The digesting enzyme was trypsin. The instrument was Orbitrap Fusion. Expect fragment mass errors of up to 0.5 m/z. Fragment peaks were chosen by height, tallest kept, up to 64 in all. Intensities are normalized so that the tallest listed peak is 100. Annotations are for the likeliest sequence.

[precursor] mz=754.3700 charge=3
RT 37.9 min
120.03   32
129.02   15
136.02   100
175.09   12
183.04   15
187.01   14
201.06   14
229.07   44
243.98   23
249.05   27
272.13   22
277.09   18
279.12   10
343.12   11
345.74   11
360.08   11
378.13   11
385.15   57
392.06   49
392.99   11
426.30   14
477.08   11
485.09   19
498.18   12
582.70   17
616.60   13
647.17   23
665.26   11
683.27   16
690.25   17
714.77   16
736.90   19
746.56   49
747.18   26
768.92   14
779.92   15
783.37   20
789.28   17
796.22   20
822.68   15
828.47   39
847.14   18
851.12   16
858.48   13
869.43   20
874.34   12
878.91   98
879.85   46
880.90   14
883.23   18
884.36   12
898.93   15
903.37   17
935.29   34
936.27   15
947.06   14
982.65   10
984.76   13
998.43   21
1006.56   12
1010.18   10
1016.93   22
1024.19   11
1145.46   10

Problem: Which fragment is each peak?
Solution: 175.09 is y1 +R, 272.13 is y2 +P, 385.15 is y3 +I, 647.17 is y5 +FD, 998.43 is y8 +DHV, 1145.46 is y9 +F, 616.60 is y10²⁺ +S, 828.47 is y13²⁺ +YLM[Oxidation], 878.91 is y14²⁺ +T, 935.29 is y15²⁺ +I, 1016.93 is y16²⁺ +Y, 229.07 is b2 +LD, 392.06 is b3 +Y, 201.06 is a2, 690.25 is y11²⁺ or b11²⁺, 746.56 is y12²⁺ or y6, 120.03 is imm F, 136.02 is imm Y, 392.99 is b3 iso1

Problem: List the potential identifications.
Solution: LDYITYLM[Oxidation]SFDHVFDIPR (prob. 99%)